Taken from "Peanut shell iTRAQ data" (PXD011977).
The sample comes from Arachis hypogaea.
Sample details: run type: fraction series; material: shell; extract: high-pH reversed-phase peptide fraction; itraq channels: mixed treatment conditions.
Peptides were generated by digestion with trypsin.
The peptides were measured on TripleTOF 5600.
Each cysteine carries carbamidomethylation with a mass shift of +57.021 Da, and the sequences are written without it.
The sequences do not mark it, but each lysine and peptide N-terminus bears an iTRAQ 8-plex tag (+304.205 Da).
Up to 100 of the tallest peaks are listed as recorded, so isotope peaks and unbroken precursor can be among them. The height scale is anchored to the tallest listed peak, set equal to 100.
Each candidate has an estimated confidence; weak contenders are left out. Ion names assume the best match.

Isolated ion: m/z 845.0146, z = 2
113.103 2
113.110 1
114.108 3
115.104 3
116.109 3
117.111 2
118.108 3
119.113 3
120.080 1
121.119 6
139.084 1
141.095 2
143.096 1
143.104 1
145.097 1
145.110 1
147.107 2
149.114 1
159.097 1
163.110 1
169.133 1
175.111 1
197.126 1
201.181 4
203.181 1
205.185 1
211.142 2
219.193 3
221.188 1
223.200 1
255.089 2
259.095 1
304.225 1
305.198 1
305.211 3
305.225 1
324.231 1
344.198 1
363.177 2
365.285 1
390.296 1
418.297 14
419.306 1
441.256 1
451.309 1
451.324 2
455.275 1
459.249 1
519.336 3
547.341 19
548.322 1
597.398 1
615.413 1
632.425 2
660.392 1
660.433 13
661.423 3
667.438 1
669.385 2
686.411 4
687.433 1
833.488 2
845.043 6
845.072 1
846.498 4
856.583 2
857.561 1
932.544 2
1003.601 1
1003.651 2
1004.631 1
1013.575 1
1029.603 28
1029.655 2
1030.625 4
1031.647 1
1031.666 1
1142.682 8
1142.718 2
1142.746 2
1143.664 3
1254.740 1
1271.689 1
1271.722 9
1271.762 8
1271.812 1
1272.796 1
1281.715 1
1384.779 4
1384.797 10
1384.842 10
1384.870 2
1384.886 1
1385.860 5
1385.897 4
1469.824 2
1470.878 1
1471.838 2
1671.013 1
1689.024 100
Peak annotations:
- y3 +MGR, 363.177
- y6 +PLI, 686.411
- y7 +F, 833.488
- y8 +V, 932.544
- y9 +P, 1029.603
- y10 +L, 1142.682
- y11 +E, 1271.722
- b1 +L, 418.297
- b2 +E, 547.341
- b3 +L, 660.433
- b6 +PVF, 1003.601
- y4-NH3, 459.249
- y6-NH3, 669.385
- a1, 390.296
- a2, 519.336
- a3, 632.425
- precursor, 1689.024
- int. PLI, 324.231
- int. PVF, 344.198
- reporter ion, 113.103
- reporter ion, 113.110
- reporter ion, 114.108
- reporter ion, 115.104
- reporter ion, 116.109
- reporter ion, 117.111
- reporter ion, 118.108
- reporter ion, 119.113
- reporter ion, 121.119
ID: LELPVFPLIMGR
Reliability: 99%
Elemental formula: C73[13C]7H133N18[15N]O18S
Calculated monoisotopic mass: 1688.0002 Da
Intensity explained: 63%
Bonds covered: 7 of 11
Measured neutral mass: 1688.015 Da
Order not shown by the fragments: P7-I9, M10-R12